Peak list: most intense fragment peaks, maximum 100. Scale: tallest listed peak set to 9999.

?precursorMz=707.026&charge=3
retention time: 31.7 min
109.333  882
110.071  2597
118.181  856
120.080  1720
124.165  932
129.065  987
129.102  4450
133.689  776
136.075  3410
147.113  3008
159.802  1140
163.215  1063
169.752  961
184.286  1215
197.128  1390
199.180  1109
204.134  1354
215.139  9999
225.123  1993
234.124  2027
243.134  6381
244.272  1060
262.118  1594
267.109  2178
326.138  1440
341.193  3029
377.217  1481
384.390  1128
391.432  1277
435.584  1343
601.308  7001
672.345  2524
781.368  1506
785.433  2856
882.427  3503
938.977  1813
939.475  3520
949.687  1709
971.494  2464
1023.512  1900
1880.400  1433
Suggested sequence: ELIGANKFM(+15.99)QGELAPYHGK, 99%
Modifications: oxidation on M9 | Calculated monoisotopic mass: 2118.0568 Da | Share of listed intensity explained: 67% | Bonds covered: 9 of 18
Peak labels:
| m/z | ion |
|---|---|
| 110.071 | imm(H) |
| 120.080 | imm(F) |
| 129.065 | int(GA) |
| 129.102 | y1-H2O |
| 136.075 | imm(Y) |
| 147.113 | y1 |
| 204.134 | y2 |
| 215.139 | a2 |
| 225.123 | b2-H2O |
| 243.134 | b2 |
| 341.193 | y3 |
| 601.308 | y5 |
| 672.345 | y6 |
| 785.433 | y7 |
| 882.427 | y16++ |
| 938.977 | y17++ |
| 939.475 | y17++ iso1 |
| 971.494 | y9 |

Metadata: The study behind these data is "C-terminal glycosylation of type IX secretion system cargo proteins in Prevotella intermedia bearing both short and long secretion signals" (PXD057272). Species of origin: Prevotella intermedia ATCC 25611 = DSM 20706. The sample was digested using trypsin. Instrument of acquisition: Orbitrap Fusion Lumos.